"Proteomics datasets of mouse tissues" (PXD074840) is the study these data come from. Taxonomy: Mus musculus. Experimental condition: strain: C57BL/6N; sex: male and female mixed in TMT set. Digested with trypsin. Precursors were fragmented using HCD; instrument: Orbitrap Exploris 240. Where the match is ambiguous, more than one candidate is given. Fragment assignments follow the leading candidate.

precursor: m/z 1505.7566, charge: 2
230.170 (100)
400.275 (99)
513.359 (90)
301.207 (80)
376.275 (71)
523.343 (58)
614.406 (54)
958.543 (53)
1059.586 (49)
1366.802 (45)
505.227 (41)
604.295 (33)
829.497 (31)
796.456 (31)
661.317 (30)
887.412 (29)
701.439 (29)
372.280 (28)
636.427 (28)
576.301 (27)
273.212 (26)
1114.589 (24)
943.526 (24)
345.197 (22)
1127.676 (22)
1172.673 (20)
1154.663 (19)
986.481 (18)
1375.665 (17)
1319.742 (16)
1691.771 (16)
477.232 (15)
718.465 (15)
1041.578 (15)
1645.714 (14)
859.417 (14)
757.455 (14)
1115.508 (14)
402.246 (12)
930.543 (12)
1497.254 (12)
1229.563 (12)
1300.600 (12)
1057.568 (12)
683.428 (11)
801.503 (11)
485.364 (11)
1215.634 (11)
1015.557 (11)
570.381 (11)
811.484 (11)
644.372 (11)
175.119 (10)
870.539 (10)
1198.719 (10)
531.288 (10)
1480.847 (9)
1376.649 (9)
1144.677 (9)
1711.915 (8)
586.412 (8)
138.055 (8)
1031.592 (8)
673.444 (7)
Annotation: 230.170 [whole tag], 273.212 [a1], 301.207 [b1], 372.280 [a2], 376.275 [y1], 400.275 [b2], 485.364 [a3], 513.359 [b3], 523.343 [y2], 586.412 [a4], 614.406 [b4], 636.427 [y3], 673.444 [a5], 683.428 [b5-H2O], 701.439 [b5], 796.456 [y4], 801.503 [a6], 811.484 [b6-H2O], 829.497 [b6], 930.543 [a7], 943.526 [y5], 958.543 [b7], 1031.592 [a8], 1041.578 [b8-H2O], 1057.568 [y6], 1059.586 [b8], 1114.589 [y7], 1144.677 [a9], 1154.663 [b9-H2O], 1172.673 [b9], 1215.634 [y8], 1319.742 [b10], 1375.665 [y9], 1497.254 [precursor-NH3^2], 1691.771 [y13]
Possible sequences:
1) (+229.16)-AVLTSQETLFGGSDC(+57.02)TGNFC(+57.02)LFK(+229.16), 0.99
Modifications: a TMT 6/10/11-plex tag on the N-terminus, carbamidomethylation on C15, carbamidomethylation on C20 and a TMT 6/10/11-plex tag on K23; Formula: C127[13C]8H210N30[15N]2O41S2; Calculated monoisotopic mass: 3009.4982 Da; Error: +0.2 ppm; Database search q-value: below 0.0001; Protein: Serotransferrin (Tf, Q921I1); Position in protein: 619-641